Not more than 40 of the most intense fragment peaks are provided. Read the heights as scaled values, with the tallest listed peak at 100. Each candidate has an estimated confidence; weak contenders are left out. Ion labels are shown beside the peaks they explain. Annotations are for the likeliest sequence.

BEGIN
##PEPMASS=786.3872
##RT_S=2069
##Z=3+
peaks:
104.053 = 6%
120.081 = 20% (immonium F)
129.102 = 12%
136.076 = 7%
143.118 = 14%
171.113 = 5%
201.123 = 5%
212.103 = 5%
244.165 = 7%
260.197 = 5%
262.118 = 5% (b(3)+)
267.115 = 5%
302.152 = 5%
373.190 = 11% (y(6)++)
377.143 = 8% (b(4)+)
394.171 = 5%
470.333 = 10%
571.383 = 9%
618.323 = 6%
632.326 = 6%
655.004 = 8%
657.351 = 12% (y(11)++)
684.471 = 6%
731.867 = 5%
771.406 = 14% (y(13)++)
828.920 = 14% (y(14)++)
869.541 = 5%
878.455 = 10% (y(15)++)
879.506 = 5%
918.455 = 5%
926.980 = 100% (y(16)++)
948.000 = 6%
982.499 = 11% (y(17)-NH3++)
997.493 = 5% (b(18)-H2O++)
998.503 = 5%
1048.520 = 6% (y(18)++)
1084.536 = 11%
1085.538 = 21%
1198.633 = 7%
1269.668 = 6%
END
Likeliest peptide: GGFDQPVDLDNIVEINRENGR, 90%
Molecular formula: C99H157N31O36
Precursor mass error: -0.4 ppm
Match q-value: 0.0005
Species: Cellulophaga lytica
Precursor neutral mass: 2356.140 Da
Cleavage: one end was not made by the enzyme

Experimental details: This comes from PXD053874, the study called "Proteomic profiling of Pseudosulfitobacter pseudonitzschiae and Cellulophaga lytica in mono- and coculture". The study covers Cellulophaga lytica and Pseudosulfitobacter pseudonitzschiae. Recorded for this sample: material: cells from agar colonies; medium: RMAR agar (1.2% agar). Enzyme used for proteolysis: trypsin. Tandem mass spectra were obtained on Orbitrap Exploris 480 by means of HCD fragmentation.